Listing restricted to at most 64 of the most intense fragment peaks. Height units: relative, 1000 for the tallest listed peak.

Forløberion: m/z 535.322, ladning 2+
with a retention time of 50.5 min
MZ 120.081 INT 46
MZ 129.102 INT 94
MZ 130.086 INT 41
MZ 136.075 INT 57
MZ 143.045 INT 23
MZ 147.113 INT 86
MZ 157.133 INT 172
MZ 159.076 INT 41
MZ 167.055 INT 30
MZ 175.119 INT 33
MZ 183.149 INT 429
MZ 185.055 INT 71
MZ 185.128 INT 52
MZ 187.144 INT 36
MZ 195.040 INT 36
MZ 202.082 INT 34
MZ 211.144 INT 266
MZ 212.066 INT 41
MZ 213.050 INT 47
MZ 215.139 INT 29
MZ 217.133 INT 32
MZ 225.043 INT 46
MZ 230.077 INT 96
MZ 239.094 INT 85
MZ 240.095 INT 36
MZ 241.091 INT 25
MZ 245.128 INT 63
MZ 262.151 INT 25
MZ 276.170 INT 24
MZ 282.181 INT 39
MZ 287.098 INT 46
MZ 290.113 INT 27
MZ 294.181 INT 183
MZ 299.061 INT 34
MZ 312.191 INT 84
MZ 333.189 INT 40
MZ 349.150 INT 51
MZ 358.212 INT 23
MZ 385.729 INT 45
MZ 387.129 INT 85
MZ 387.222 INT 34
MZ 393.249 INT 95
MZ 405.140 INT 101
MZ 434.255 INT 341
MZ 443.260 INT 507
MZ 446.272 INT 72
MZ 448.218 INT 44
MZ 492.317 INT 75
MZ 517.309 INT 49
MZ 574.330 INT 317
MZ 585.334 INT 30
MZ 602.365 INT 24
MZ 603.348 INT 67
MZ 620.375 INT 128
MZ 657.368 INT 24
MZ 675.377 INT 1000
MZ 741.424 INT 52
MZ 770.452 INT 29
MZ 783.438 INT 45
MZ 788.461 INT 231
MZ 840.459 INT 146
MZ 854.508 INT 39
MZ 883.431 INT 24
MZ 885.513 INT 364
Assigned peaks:
mz,ion
157.133,a2
159.076,int TG
175.119,y1
183.149,int LP-CO
185.128,b2
187.144,int LT-CO
211.144,int LP
215.139,int LT
262.151,y2
282.181,b3
294.181,int PLT-H2O
312.191,int PLT
333.189,y3
385.729,y8-H2O 2+
434.255,y9-H2O 2+
443.260,y9 2+
446.272,y4
517.309,y5
574.330,y6
657.368,y7-H2O
675.377,y7
770.452,y8-H2O
788.461,y8
885.513,y9
Peptide: ALPLTGALASR
Probability: 0.99
PTMs: none | Calculated mass: 1068.6291 Da | Explained intensity: 67% | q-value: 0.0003 | Observed mass: 1068.629 Da | Residues whose order the peaks leave open: A1-L2

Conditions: The digest was prepared with trypsin. Spectra were acquired on Q Exactive HF.